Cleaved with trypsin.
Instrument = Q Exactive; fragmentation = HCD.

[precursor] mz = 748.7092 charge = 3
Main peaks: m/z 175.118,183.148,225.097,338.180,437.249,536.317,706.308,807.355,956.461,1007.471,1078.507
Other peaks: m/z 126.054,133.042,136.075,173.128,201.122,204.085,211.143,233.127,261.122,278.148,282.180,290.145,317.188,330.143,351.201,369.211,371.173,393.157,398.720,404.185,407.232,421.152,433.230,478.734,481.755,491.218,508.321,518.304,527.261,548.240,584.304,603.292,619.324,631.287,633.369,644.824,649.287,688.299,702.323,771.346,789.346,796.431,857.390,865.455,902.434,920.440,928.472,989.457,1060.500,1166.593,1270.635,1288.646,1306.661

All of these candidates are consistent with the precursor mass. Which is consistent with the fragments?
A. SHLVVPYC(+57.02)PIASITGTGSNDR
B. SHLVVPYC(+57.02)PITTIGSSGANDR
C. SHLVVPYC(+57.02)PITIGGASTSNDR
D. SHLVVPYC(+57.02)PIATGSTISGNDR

SHLVVPYC(+57.02)PIASITGTGSNDR (A). How many b and y ions match? 26 for A, 19 for B, 20 for C and 21 for D.

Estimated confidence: near certain, 99%
Annotation: 807.355 = y8, 536.317 = b5, 706.308 = y7, 183.148 = int(PI-CO), 338.180 = b3, 956.461 = b8, 437.249 = b4, 1007.471 = y10, 1078.507 = y11, 225.097 = b2, 175.118 = y1, 548.240 = y5, 421.152 = int(PYC(+57.02)), 1288.646 = y13, 211.143 = int(PI), 133.042 = Imm-C(cam), 796.431 = b7, 282.180 = int(PIA), 920.440 = y9, 649.287 = y6, 789.346 = y8-H2O, 261.122 = int(PY), 478.734 = b8++, 233.127 = int(PY-CO), 631.287 = int(PYC(+57.02)PI), 508.321 = a5, 1306.661 = b12-H2O, 491.218 = y4, 688.299 = y7-H2O, 136.075 = Imm-Y, 989.457 = y10-H2O, 317.188 = b6++, 371.173 = int(C(+57.02)PI), 633.369 = b6, 1060.500 = y11-H2O, 369.211 = int(PIAS), 173.128 = int(SI-CO), 518.304 = b5-H2O, 702.323 = int(PYC(+57.02)PIA), 527.261 = b9++, 1270.635 = y13-H2O, 404.185 = y3, 644.824 = y13++, 201.122 = int(SI), 290.145 = y2, 398.720 = b7++, 1166.593 = b10, 902.434 = y9-H2O, 928.472 = a8, 619.324 = b11++